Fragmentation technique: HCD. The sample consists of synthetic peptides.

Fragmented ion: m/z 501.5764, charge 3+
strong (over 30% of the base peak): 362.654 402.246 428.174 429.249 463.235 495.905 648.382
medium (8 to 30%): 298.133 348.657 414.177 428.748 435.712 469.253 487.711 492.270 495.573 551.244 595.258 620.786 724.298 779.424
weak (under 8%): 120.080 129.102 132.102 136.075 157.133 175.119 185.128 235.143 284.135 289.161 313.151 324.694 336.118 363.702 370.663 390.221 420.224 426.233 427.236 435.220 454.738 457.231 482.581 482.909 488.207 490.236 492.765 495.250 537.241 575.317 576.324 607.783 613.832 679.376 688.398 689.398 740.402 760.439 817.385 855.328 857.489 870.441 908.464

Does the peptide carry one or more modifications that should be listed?
No, nothing to report.

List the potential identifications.
DERGHEMFVINR - very high

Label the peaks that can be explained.
120.080 = imm(F), 175.119 = y1+, 289.161 = y2+, 298.133 = b5++, 324.694 = y5++, 362.654 = b6++, 402.246 = y3+, 428.174 = b7++, 454.738 = y7++, 463.235 = y11+++, 495.573 = parent-H2O+++, 495.905 = parent-NH3+++, 551.244 = b9++, 595.258 = b5+, 607.783 = b10++, 648.382 = y5+, 724.298 = b6+, 779.424 = y6+, 908.464 = y7+